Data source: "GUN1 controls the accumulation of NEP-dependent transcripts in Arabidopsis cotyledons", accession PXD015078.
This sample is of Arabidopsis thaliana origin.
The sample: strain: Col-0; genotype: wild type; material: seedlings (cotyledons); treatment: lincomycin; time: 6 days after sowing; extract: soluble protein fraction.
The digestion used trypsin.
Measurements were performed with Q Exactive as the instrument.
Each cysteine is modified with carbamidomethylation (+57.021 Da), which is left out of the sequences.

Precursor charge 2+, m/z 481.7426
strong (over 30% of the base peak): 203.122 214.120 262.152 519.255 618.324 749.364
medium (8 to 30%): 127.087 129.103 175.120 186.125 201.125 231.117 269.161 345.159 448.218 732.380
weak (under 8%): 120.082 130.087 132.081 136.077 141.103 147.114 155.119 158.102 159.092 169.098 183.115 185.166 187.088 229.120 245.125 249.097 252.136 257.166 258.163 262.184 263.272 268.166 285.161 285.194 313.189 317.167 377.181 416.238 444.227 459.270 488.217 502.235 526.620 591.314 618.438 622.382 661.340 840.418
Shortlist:
- GGVMVAADSR [99%]
Theoretical neutral mass: 961.4651 Da | Cleavages seen: 7 of 9 | Measured neutral mass: 961.471 Da | Order taken from the database: G1-V3
Peak assignments: {"y1": 175.120, "y2": 262.152, "y3": 377.181, "y4": 448.218, "y5": 519.255, "y6": 618.324, "y7": 749.364, "b3": 214.120, "b4": 345.159, "b5": 444.227, "y2-NH3": 245.125, "a3": 186.125, "a4": 317.167, "a5": 416.238, "VM-CO internal": 203.122, "VM internal": 231.117}